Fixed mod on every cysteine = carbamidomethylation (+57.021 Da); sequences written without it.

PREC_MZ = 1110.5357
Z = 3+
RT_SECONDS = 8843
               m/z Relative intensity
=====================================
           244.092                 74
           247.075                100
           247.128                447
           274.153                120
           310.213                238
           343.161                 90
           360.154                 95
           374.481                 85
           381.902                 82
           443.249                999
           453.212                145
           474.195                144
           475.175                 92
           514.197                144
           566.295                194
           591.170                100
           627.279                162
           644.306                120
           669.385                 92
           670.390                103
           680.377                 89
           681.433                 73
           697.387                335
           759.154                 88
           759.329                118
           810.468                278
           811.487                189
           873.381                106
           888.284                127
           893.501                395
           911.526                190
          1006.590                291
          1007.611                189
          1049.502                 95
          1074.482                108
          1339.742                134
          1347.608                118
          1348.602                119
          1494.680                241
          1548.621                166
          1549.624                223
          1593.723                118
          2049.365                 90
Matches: {"EGGVQLLLTIVDTPGFGDAVDNSNCWQPVID": "probable"}
PTMs: only the fixed ones | Formula: C146H225N37O50S | Error: -2.1 ppm | Explained intensity: 54% | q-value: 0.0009 | Cleavage: one end was not made by the enzyme | Residues whose order the peaks leave open: E1-G3, Q5-L7, I10-T13, P14-Q27, P28-V29, I30-D31
Labelled peaks: b3 = 244.09 | y2 = 247.13 | int. PVI = 310.21 | b4 = 343.16 | y4 = 443.25 | b5-H2O = 453.21 | int. PGFGD = 474.20 | int. CWQ = 475.18 | b6-H2O = 566.30 | b7 = 697.39 | b8 = 810.47 | b9-H2O = 893.50 | b9 = 911.53 | b10-H2O = 1006.59 | b13 = 1339.74

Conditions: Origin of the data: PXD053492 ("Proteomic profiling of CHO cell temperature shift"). Sampled organism(s): Cricetulus griseus. Sample details: strain: CHO-K1 (monoclonal antibody producing); material: cells; medium: SFM-II; treatment: 37 °C (no shift). The proteins had been digested by trypsin. Acquisition details: instrument Orbitrap Eclipse, fragmentation HCD.